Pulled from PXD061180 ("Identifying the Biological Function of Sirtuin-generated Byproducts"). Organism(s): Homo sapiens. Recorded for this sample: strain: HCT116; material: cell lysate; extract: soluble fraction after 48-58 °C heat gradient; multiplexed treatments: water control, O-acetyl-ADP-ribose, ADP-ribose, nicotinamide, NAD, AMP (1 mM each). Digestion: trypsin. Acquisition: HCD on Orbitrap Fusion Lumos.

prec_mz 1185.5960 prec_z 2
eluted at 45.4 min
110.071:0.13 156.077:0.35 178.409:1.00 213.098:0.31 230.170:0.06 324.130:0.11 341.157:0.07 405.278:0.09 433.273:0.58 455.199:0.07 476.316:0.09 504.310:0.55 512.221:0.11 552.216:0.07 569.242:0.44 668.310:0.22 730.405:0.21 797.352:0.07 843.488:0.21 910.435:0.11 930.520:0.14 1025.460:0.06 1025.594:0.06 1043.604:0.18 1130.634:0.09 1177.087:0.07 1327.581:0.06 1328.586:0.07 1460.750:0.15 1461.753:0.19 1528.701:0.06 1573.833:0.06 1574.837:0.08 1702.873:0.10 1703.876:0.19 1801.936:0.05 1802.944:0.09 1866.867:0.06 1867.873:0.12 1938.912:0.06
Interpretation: [TMTpro]-QAPELSLSSQDLEVGGNQGH
Confidence: very high
Runners-up: none in contention
Matched intensity: 83%
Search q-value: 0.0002
Species: Homo sapiens
Neutral mass: 2369.177 Da
Order taken from the database: P3-E4, S9-Q10
Peak labels: imm(H) 110.071, y(1) 156.077, y(2) 213.098, y(3)-NH3 324.130, y(3) 341.157, a(1) 405.278, b(1) 433.273, y(4) 455.199, a(2) 476.316, b(2) 504.310, y(5) 512.221, y(6)-NH3 552.216, y(6) 569.242, y(7) 668.310, b(4) 730.405, y(8) 797.352, b(5) 843.488, y(9) 910.435, b(6) 930.520, y(10) 1025.460, b(7)-H2O 1025.594, b(7) 1043.604, b(8) 1130.634, precursor-NH3^2 1177.087, y(13) 1327.581, y(13) iso1 1328.586, b(11) 1460.750, b(11) iso1 1461.753, b(12) 1573.833, b(12) iso1 1574.837, b(13) 1702.873, b(13) iso1 1703.876, b(14) 1801.936, b(14) iso1 1802.944, y(18) 1866.867, y(18) iso1 1867.873